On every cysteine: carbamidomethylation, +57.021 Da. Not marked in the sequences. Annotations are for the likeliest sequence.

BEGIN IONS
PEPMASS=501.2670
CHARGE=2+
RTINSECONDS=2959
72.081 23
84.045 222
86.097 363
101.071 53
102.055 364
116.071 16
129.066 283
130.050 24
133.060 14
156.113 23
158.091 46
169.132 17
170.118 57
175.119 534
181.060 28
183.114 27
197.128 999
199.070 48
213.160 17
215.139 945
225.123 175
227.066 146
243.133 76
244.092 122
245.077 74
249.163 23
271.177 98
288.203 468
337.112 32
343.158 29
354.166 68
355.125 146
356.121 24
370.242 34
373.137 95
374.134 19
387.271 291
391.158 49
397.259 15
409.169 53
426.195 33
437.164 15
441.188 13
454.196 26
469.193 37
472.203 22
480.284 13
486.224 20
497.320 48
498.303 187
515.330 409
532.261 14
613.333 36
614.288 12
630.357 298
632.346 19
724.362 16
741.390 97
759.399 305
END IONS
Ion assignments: a2 at 215.14; y1 at 175.12; y2 at 288.20; y4 at 515.33; a1 at 102.06; immonium L/I at 86.10; y6 at 759.40; y5 at 630.36; y3 at 387.27; immonium E-H2O at 84.05; y4-NH3 at 498.30; b2-H2O at 225.12; int EDQ-H2O at 355.13; int ED-H2O at 227.07; int DQ at 244.09; y2-NH3 at 271.18; y6-H2O at 741.39; int EDQ at 373.14; b2 at 243.13; int ED at 245.08; b3-H2O at 354.17; immonium Q at 101.07; y4-H2O at 497.32; y1-NH3 at 158.09; b4-H2O at 469.19; y5-NH3 at 613.33; y3-NH3 at 370.24; immonium V at 72.08; int EDQV at 472.20; int VL at 213.16
Shortlist:
- EIEDQVLR (0.99)
PTMs: none | Elemental formula: C42H72N12O16 | Monoisotopic mass: 1000.5189 Da | Precursor mass error: +0.5 ppm | From protein: 3-oxoacyl-[acyl-carrier-protein] synthase 2 (fabF, A0A0H2ZMK1) | Precursor neutral mass: 1000.519 Da

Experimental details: Species listed for the study: Streptococcus pneumoniae TIGR4 and Streptococcus pneumoniae D39. Sample conditions: strain: D39; genotype: wild type; material: cell lysate; extract: size-exclusion fractions 4-5, >10 kDa, SDS-PAGE band. Enzyme used for proteolysis: trypsin. Instrument = Q Exactive HF.